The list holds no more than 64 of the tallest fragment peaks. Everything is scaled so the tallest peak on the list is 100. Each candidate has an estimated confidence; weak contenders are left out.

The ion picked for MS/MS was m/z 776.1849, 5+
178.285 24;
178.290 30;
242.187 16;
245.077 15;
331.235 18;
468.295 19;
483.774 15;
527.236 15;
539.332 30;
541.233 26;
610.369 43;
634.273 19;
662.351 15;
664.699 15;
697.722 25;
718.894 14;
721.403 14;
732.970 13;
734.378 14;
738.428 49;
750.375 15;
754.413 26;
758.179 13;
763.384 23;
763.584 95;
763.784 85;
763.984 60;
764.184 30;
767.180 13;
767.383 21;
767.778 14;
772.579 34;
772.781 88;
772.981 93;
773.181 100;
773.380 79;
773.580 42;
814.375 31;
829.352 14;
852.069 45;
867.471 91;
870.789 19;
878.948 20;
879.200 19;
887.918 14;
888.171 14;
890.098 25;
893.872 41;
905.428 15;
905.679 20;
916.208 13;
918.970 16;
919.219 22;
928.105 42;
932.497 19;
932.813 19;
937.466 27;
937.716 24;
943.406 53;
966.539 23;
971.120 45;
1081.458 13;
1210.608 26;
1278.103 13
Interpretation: MSM[Oxidation]GHEVVGHWFNEEVKENLALLDEVEQAAHALK (55%); M[Oxidation]SMGHEVVGHWFNEEVKENLALLDEVEQAAHALK (40%)
Explained peaks for the first candidate: y2-H2O at 242.19, internal DE at 245.08, y3 at 331.24, y4 at 468.30, y9^2+ at 483.77, y5 at 539.33, b10^2+ at 541.23, y6 at 610.37, b11^2+ at 634.27, y12^2+ at 662.35, y18^3+ at 664.70, y19^3+ at 697.72, y13^2+ at 718.89, y7-NH3 at 721.40, y7 at 738.43, y14^2+ at 754.41, p-CH4SO^5+ at 763.38, p-CH4SO^5+ 13C at 763.58, p-CH4SO^5+ 13C2 at 763.78, p-CH4SO^5+ 13C3 at 763.98, p-H2O^5+ at 772.58, p-NH3^5+ at 772.78, p-NH3^5+ 13C at 772.98, p-NH3^5+ 13C2 at 773.18, p-NH3^5+ 13C3 at 773.38, b21^3+ at 814.38, b14^2+ at 829.35, b22^3+ at 852.07, y8 at 867.47, y23^3+ at 870.79, b15^2+ at 893.87, b24^3+ at 928.11, y17^2+ at 932.50, y24^3+ at 932.81, b16^2+ at 943.41, y9 at 966.54, b25^3+ at 971.12, b10 at 1081.46, y11 at 1210.61

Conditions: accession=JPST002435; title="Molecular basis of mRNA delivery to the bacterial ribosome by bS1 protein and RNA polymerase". Species: Escherichia coli. Sample conditions: fraction: peptide SEC fraction 5. Protease used: trypsin. Spectra from Orbitrap Fusion Lumos, fragmentation method HCD.